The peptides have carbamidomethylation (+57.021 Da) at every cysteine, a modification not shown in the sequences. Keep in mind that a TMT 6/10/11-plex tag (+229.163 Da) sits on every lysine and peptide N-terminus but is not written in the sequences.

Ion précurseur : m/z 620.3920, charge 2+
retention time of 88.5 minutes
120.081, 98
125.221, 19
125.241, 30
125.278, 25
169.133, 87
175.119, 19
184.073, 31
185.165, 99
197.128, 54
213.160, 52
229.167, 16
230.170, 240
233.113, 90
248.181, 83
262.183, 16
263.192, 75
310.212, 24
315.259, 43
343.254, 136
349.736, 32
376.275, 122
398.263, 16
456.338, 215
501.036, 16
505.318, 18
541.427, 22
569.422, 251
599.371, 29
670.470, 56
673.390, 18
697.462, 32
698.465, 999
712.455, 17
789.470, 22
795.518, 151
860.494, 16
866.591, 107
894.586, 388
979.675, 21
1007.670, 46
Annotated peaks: internal PV-CO = 169.133, internal VL-CO = 185.165, internal PV = 197.128, internal VL = 213.160, cleaved tag = 230.170, y2 = 233.113, internal PVL = 310.212, a1 = 315.259, b1 = 343.254, b2 = 456.338, a3 = 541.427, b3 = 569.422, a4 = 670.470, b4 = 698.465, b5 = 795.518, a6 = 866.591, b6 = 894.586, a7 = 979.675, b7 = 1007.670
Shortlist:
1) ILLEPVLVD - 0.99
Modified residues: only the fixed ones
Share of listed intensity explained: 80%
Measured neutral mass: 1238.769 Da
Termini: one end was not made by the enzyme
Stretches of unproven order: V8-D9

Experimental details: Source species: Gadus morhua. Digested with trypsin. Instrument used: Q Exactive. Fragmentation used: HCD.